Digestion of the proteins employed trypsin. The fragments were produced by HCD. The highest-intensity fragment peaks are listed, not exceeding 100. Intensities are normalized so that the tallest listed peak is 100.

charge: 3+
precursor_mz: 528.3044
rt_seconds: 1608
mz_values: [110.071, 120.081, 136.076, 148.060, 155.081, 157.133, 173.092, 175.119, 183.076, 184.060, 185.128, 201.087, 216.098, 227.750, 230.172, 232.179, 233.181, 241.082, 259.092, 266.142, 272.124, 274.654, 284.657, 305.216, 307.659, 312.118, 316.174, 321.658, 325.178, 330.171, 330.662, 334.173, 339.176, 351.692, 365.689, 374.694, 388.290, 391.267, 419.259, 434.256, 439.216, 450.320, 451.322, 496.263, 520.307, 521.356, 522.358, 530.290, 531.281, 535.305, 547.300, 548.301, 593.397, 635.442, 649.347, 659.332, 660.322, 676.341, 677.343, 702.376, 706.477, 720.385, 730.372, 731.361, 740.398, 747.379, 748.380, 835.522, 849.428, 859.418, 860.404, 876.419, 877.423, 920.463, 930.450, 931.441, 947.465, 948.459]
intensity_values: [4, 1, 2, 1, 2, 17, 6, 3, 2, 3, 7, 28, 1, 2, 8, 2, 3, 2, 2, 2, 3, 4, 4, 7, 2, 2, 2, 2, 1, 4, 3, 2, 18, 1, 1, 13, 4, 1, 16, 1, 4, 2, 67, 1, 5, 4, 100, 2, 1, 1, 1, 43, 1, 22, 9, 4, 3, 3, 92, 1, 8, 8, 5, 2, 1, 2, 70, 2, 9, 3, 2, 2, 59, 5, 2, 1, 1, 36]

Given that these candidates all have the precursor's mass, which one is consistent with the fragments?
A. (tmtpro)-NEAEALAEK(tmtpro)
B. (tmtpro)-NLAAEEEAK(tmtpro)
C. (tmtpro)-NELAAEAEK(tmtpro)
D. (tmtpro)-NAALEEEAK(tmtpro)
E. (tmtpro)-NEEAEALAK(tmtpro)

Option E: (tmtpro)-NEEAEALAK(tmtpro). In terms of matched b and y ions, the counts are 5 for A, 3 for B, 3 for C, 4 for D and 11 for E.

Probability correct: 0.99
Peak assignments:
522.358 y2
677.343 b3
748.380 b4
451.322 y1
877.423 b5
548.301 b2
948.459 b6
201.087 int(EA)
635.442 y3
157.133 int(AL-CO)
419.259 b1
849.428 a5
649.347 a3
720.385 a4
706.477 y4
185.128 int(AL)
305.216 intact tag
173.092 int(EA-CO)
520.307 a2
920.463 a6
730.372 b4-H2O
659.332 b3-H2O
272.124 int(AEA)
859.418 b5-H2O
660.322 b3-NH3
183.076 int(EA-H2O)
860.404 b5-NH3
731.361 b4-NH3
930.450 b6-H2O
241.082 int(EE-H2O)
259.092 int(EE)
530.290 b2-H2O
835.522 y5
931.441 b6-NH3
391.267 a1